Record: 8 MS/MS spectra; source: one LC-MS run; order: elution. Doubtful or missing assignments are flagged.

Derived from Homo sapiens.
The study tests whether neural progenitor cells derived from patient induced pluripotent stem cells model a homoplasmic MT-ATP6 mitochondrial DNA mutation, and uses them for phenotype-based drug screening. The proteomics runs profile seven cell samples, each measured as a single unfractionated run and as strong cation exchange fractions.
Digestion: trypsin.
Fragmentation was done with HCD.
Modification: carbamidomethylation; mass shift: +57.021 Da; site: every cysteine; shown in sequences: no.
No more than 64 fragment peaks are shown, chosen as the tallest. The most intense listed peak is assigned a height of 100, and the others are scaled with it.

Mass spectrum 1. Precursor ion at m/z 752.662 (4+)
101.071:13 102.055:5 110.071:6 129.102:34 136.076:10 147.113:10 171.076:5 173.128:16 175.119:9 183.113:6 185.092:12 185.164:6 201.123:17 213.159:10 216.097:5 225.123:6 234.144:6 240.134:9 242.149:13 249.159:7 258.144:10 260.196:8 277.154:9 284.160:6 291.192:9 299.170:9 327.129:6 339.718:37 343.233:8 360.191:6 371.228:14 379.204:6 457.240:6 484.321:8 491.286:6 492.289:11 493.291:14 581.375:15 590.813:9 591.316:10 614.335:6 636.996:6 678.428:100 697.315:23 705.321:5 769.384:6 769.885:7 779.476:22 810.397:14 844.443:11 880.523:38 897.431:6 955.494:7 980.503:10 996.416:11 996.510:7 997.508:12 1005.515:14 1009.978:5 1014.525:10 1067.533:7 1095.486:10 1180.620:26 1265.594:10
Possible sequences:
#1 QSQIQKEATAQKPTGSVGSTVTTPPPLVR via the M+1 peak 90%
Matched peaks:
101.071 13 a1
102.055 5 immonium E
110.071 6 ?
129.102 34 ?
136.076 10 ?
147.113 10 ?
171.076 5 ?
173.128 16 internal TV-CO
175.119 9 y1
183.113 6 internal TV-H2O
185.092 12 ?
185.164 6 internal LV-CO
201.123 17 internal TV
213.159 10 internal LV
216.097 5 b2
225.123 6 ?
234.144 6 ?
240.134 9 internal KE-H2O
242.149 13 internal QI
249.159 7 ?
258.144 10 internal KE
260.196 8 ?
277.154 9 ?
284.160 6 ?
291.192 9 y5^2
299.170 9 ?
327.129 6 b3-NH3
339.718 37 y6^2
343.233 8 ?
360.191 6 ?
371.228 14 ?
379.204 6 ?
457.240 6 b4
484.321 8 y4
491.286 6 ?
492.289 11 ?
493.291 14 ?
581.375 15 y5
590.813 9 ?
591.316 10 ?
614.335 6 ?
636.996 6 ?
678.428 100 y6
697.315 23 ?
705.321 5 ?
769.384 6 ?
769.885 7 ?
779.476 22 y7
810.397 14 ?
844.443 11 ?
880.523 38 y8
897.431 6 ?
955.494 7 ?
980.503 10 ?
996.416 11 ?
996.510 7 b9-H2O
997.508 12 b9-H2O+i
1005.515 14 b20-H2O^2
1009.978 5 ?
1014.525 10 b9
1067.533 7 ?
1095.486 10 ?
1180.620 26 ?
1265.594 10 ?

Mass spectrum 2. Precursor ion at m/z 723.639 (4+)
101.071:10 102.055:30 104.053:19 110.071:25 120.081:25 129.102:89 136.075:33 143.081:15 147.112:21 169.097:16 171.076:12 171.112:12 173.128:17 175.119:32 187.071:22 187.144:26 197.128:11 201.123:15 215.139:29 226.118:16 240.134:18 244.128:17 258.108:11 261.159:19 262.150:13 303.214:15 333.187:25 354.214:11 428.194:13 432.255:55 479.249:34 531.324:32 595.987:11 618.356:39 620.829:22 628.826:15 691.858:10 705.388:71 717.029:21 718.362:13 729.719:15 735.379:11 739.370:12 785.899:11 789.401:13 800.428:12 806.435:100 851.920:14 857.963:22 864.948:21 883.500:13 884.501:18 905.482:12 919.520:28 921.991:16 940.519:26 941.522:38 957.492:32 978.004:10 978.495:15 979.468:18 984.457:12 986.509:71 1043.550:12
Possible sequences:
#1 AATPQKPEPKPDIVAGNAGEITSSVVASR via the M+1 peak 90%
Matched peaks:
101.071 10 immonium Q
102.055 30 immonium E
104.053 19 ?
110.071 25 ?
120.081 25 ?
129.102 89 ?
136.075 33 ?
143.081 15 b2
147.112 21 ?
169.097 16 ?
171.076 12 ?
171.112 12 internal VA
173.128 17 ?
175.119 32 y1
187.071 22 internal GE
187.144 26 internal IT-CO
197.128 11 internal IT-H2O
201.123 15 ?
215.139 29 internal IT
226.118 16 b3-H2O
240.134 18 ?
244.128 17 b3
258.108 11 internal AGE
261.159 19 ?
262.150 13 y2
303.214 15 ?
333.187 25 y3
354.214 11 internal PQK
428.194 13 ?
432.255 55 y4
479.249 34 ?
531.324 32 y5
595.987 11 b18^3
618.356 39 y6
620.829 22 ?
628.826 15 ?
691.858 10 ?
705.388 71 y7
717.029 21 ?
718.362 13 ?
729.719 15 ?
735.379 11 ?
739.370 12 ?
785.899 11 ?
789.401 13 ?
800.428 12 ?
806.435 100 y8
851.920 14 ?
857.963 22 b17^2
864.948 21 y18-NH3^2
883.500 13 ?
884.501 18 ?
905.482 12 ?
919.520 28 y9
921.991 16 b19^2
940.519 26 ?
941.522 38 ?
957.492 32 ?
978.004 10 b20-NH3^2
978.495 15 ?
979.468 18 ?
984.457 12 ?
986.509 71 b20^2
1043.550 12 ?

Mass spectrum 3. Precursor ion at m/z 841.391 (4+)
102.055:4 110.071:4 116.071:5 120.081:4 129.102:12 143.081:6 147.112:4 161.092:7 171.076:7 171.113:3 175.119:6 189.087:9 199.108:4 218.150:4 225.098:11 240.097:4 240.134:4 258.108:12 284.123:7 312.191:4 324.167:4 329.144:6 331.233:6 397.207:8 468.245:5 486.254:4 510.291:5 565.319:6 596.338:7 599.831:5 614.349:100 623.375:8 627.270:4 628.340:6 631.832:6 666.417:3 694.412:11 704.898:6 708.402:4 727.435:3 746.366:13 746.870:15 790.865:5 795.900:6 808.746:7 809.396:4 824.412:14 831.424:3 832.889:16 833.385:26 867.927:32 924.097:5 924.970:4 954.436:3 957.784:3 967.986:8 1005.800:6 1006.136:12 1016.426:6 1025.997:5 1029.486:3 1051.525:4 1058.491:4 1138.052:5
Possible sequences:
#1 STSAGSTPTHCPQDSLSGVGGDVQEAFAQGTRR via the M+1 peak 90%
Matched peaks:
102.055 4 immonium E
110.071 4 immonium H
116.071 5 ?
120.081 4 immonium F
129.102 12 ?
143.081 6 ?
147.112 4 ?
161.092 7 a2
171.076 7 b2-H2O
171.113 3 ?
175.119 6 y1
189.087 9 b2
199.108 4 ?
218.150 4 ?
225.098 11 ?
240.097 4 ?
240.134 4 ?
258.108 12 b3-H2O
284.123 7 ?
312.191 4 ?
324.167 4 ?
329.144 6 b4-H2O
331.233 6 ?
397.207 8 ?
468.245 5 ?
486.254 4 ?
510.291 5 ?
565.319 6 ?
596.338 7 ?
599.831 5 ?
614.349 100 ?
623.375 8 ?
627.270 4 ?
628.340 6 ?
631.832 6 y11^2
666.417 3 ?
694.412 11 ?
704.898 6 ?
708.402 4 ?
727.435 3 ?
746.366 13 y14^2
746.870 15 y14^2+i
790.865 5 ?
795.900 6 y15^2
808.746 7 ?
809.396 4 ?
824.412 14 y16^2
831.424 3 ?
832.889 16 ?
833.385 26 ?
867.927 32 y17^2
924.097 5 y26^3
924.970 4 ?
954.436 3 ?
957.784 3 y27^3
967.986 8 y19^2
1005.800 6 y29^3
1006.136 12 y29^3+i
1016.426 6 ?
1025.997 5 ?
1029.486 3 y30^3
1051.525 4 ?
1058.491 4 y31^3
1138.052 5 y22^2

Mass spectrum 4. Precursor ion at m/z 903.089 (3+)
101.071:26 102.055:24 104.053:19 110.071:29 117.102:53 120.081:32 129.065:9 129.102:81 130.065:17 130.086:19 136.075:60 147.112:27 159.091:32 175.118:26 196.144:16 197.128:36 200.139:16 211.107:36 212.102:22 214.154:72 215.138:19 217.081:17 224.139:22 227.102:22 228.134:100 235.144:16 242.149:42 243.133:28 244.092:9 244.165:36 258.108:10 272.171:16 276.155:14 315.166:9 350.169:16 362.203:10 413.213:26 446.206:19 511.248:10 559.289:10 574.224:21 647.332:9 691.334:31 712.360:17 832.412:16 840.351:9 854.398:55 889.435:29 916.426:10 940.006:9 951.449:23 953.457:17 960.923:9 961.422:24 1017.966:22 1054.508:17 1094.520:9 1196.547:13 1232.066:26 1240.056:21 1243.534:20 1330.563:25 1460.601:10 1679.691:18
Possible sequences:
#1 VQSGMGLILQGYESGSEEEGEIHEK via the M+1 peak 90%
Matched peaks:
101.071 26 immonium Q
102.055 24 immonium E
104.053 19 immonium M
110.071 29 immonium H
117.102 53 ?
120.081 32 ?
129.065 9 ?
129.102 81 y1-H2O
130.065 17 ?
130.086 19 y1-NH3
136.075 60 immonium Y
147.112 27 y1
159.091 32 ?
175.118 26 ?
196.144 16 ?
197.128 36 ?
200.139 16 a2
211.107 36 b2-NH3
212.102 22 ?
214.154 72 ?
215.138 19 ?
217.081 17 ?
224.139 22 ?
227.102 22 ?
228.134 100 b2
235.144 16 ?
242.149 42 ?
243.133 28 ?
244.092 9 ?
244.165 36 ?
258.108 10 ?
272.171 16 ?
276.155 14 y2
315.166 9 b3
350.169 16 ?
362.203 10 ?
413.213 26 y3
446.206 19 ?
511.248 10 ?
559.289 10 ?
574.224 21 ?
647.332 9 ?
691.334 31 ?
712.360 17 y6
832.412 16 ?
840.351 9 y15^2
854.398 55 ?
889.435 29 ?
916.426 10 ?
940.006 9 ?
951.449 23 ?
953.457 17 ?
960.923 9 y17^2
961.422 24 y17^2+i
1017.966 22 ?
1054.508 17 ?
1094.520 9 ?
1196.547 13 y22^2
1232.066 26 ?
1240.056 21 y23^2
1243.534 20 y11
1330.563 25 y12
1460.601 10 ?
1679.691 18 y15

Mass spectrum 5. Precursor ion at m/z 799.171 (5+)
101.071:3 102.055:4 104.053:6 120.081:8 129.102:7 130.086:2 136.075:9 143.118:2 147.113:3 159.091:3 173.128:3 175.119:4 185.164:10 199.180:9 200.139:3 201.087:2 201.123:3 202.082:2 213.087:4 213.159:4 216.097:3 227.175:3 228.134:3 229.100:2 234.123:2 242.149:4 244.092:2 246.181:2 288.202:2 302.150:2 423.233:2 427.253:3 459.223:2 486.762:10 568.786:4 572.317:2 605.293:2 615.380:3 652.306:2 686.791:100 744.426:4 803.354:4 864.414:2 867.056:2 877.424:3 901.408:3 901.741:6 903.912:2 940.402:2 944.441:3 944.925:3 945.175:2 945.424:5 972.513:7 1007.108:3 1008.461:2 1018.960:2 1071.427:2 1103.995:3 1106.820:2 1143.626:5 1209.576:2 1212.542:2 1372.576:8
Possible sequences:
#1 LIIREEADGNKMEEEEGAKGEDEEMADPMEDVIIR via the M+1 peak 40%
#2 LIIREEADGN(+0.98)KMEEEEGAKGEDEEMADPMEDVIIR 20%
The extra dalton could be deamidation or an isotope peak.
Matched peaks (best match):
101.071 3 ?
102.055 4 immonium E
104.053 6 immonium M
120.081 8 ?
129.102 7 ?
130.086 2 ?
136.075 9 ?
143.118 2 ?
147.113 3 ?
159.091 3 ?
173.128 3 ?
175.119 4 y1
185.164 10 ?
199.180 9 a2
200.139 3 ?
201.087 2 ?
201.123 3 ?
202.082 2 ?
213.087 4 ?
213.159 4 ?
216.097 3 ?
227.175 3 b2
228.134 3 ?
229.100 2 ?
234.123 2 ?
242.149 4 ?
244.092 2 ?
246.181 2 ?
288.202 2 y2
302.150 2 ?
423.233 2 ?
427.253 3 ?
459.223 2 ?
486.762 10 y8^2
568.786 4 ?
572.317 2 ?
605.293 2 ?
615.380 3 y5
652.306 2 ?
686.791 100 ?
744.426 4 y6
803.354 4 ?
864.414 2 ?
867.056 2 ?
877.424 3 ?
901.408 3 b24^3
901.741 6 b24^3+i
903.912 2 ?
940.402 2 ?
944.441 3 ?
944.925 3 ?
945.175 2 ?
945.424 5 ?
972.513 7 y8
1007.108 3 b27^3
1008.461 2 ?
1018.960 2 ?
1071.427 2 ?
1103.995 3 ?
1106.820 2 ?
1143.626 5 ?
1209.576 2 ?
1212.542 2 ?
1372.576 8 ?

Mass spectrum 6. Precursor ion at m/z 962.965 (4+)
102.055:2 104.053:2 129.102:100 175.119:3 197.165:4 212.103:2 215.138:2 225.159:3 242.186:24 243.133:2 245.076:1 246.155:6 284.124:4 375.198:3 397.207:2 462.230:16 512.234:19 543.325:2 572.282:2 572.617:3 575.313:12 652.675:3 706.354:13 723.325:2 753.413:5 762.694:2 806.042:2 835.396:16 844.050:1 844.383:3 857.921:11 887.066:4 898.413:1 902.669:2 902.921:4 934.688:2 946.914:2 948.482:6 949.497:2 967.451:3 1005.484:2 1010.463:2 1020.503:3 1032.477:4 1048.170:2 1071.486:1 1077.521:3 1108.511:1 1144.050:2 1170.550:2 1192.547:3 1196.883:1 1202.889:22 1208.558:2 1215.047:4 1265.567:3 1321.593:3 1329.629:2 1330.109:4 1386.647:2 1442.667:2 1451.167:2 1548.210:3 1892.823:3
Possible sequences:
#1 LKPGEIDPNPETKPARPDPIDMDEDELEMLSEAR via the M+1 peak 90%
Matched peaks:
102.055 2 immonium E
104.053 2 immonium M
129.102 100 ?
175.119 3 y1
197.165 4 ?
212.103 2 internal PN
215.138 2 internal EI-CO
225.159 3 b2-NH3
242.186 24 b2
243.133 2 internal EI
245.076 1 internal DE
246.155 6 y2
284.124 4 internal PGE
375.198 3 y3
397.207 2 internal PGEI
462.230 16 y4
512.234 19 internal PGEID
543.325 2 ?
572.282 2 ?
572.617 3 ?
575.313 12 y5
652.675 3 b18^3
706.354 13 y6
723.325 2 ?
753.413 5 b7
762.694 2 ?
806.042 2 ?
835.396 16 y7
844.050 1 ?
844.383 3 ?
857.921 11 ?
887.066 4 ?
898.413 1 ?
902.669 2 ?
902.921 4 ?
934.688 2 ?
946.914 2 y16^2
948.482 6 y8
949.497 2 ?
967.451 3 b26^3
1005.484 2 ?
1010.463 2 ?
1020.503 3 ?
1032.477 4 y27^3
1048.170 2 b28^3
1071.486 1 ?
1077.521 3 y9
1108.511 1 y29^3
1144.050 2 ?
1170.550 2 ?
1192.547 3 y10
1196.883 1 ?
1202.889 22 y32^3
1208.558 2 ?
1215.047 4 y21^2
1265.567 3 ?
1321.593 3 y11
1329.629 2 y23^2
1330.109 4 ?
1386.647 2 ?
1442.667 2 y25^2
1451.167 2 ?
1548.210 3 y27^2
1892.823 3 y16

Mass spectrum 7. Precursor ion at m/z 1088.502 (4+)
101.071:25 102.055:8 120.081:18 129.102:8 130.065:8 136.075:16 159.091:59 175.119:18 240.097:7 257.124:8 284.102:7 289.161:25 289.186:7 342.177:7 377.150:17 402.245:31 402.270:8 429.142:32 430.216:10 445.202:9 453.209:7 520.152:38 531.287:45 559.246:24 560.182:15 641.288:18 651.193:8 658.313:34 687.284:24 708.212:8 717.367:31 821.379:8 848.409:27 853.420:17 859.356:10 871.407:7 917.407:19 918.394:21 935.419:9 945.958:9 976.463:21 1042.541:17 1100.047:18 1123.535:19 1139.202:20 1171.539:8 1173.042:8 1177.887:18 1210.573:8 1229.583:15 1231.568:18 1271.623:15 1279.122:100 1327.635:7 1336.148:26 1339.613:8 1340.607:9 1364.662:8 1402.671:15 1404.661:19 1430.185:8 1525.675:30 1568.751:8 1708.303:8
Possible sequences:
#1 TSQQNVYNPSEGSTWNPFDDDNFSKLTAEELLNKDFAK via the M+1 peak 40%
#2 TSQQNVYN(+0.98)PSEGSTWNPFDDDNFSKLTAEELLNKDFAK 5%
#3 TSQQNVYNPSEGSTWN(+0.98)PFDDDNFSKLTAEELLNKDFAK 5%
Matched peaks (best match):
101.071 25 immonium Q
102.055 8 immonium E
120.081 18 immonium F
129.102 8 y1-H2O
130.065 8 ?
136.075 16 immonium Y
159.091 59 immonium W
175.119 18 ?
240.097 7 ?
257.124 8 ?
284.102 7 ?
289.161 25 ?
289.186 7 ?
342.177 7 internal QNV
377.150 17 ?
402.245 31 ?
402.270 8 ?
429.142 32 ?
430.216 10 ?
445.202 9 b4
453.209 7 ?
520.152 38 ?
531.287 45 ?
559.246 24 b5
560.182 15 ?
641.288 18 b6-NH3
651.193 8 ?
658.313 34 b6
687.284 24 ?
708.212 8 ?
717.367 31 ?
821.379 8 b7
848.409 27 ?
853.420 17 ?
859.356 10 ?
871.407 7 ?
917.407 19 b8-H2O
918.394 21 b8-NH3
935.419 9 b8
945.958 9 ?
976.463 21 ?
1042.541 17 ?
1100.047 18 ?
1123.535 19 ?
1139.202 20 y30^3
1171.539 8 ?
1173.042 8 ?
1177.887 18 ?
1210.573 8 ?
1229.583 15 ?
1231.568 18 y32^3
1271.623 15 ?
1279.122 100 y22^2
1327.635 7 y23-NH3^2
1336.148 26 y23^2
1339.613 8 ?
1340.607 9 ?
1364.662 8 ?
1402.671 15 ?
1404.661 19 ?
1430.185 8 ?
1525.675 30 ?
1568.751 8 ?
1708.303 8 y30^2

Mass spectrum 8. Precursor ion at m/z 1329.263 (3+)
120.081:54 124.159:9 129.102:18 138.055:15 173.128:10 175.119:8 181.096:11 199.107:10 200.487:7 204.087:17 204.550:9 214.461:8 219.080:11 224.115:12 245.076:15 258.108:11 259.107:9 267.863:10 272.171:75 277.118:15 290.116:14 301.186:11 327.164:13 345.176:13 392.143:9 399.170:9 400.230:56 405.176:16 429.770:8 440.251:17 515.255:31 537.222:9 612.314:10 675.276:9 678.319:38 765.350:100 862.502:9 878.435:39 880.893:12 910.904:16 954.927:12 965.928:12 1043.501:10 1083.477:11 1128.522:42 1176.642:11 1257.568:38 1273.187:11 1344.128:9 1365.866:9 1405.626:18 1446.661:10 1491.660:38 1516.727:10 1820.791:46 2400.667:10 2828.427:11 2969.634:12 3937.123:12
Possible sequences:
#1 SLGSLPKVEETDMEDEFEQPTMSFESYLSYDQPR via the M+1 peak 90%
Matched peaks:
120.081 54 immonium F
124.159 9 ?
129.102 18 ?
138.055 15 ?
173.128 10 a2
175.119 8 y1
181.096 11 internal PT-H2O
199.107 10 internal PT
200.487 7 ?
204.087 17 ?
204.550 9 ?
214.461 8 ?
219.080 11 internal MS
224.115 12 ?
245.076 15 internal ED
258.108 11 internal EQ
259.107 9 internal EF-H2O
267.863 10 ?
272.171 75 y2
277.118 15 internal EF
290.116 14 ?
301.186 11 ?
327.164 13 b4-H2O
345.176 13 b4
392.143 9 internal DEF
399.170 9 ?
400.230 56 y3
405.176 16 internal FEQ
429.770 8 ?
440.251 17 b5-H2O
515.255 31 y4
537.222 9 ?
612.314 10 ?
675.276 9 ?
678.319 38 y5
765.350 100 y6
862.502 9 ?
878.435 39 y7
880.893 12 b16^2
910.904 16 y15^2
954.927 12 ?
965.928 12 y16-H2O^2
1043.501 10 ?
1083.477 11 ?
1128.522 42 y9
1176.642 11 ?
1257.568 38 y10
1273.187 11 ?
1344.128 9 ?
1365.866 9 ?
1405.626 18 ?
1446.661 10 ?
1491.660 38 y12
1516.727 10 b14
1820.791 46 y15
2400.667 10 ?
2828.427 11 ?
2969.634 12 ?
3937.123 12 ?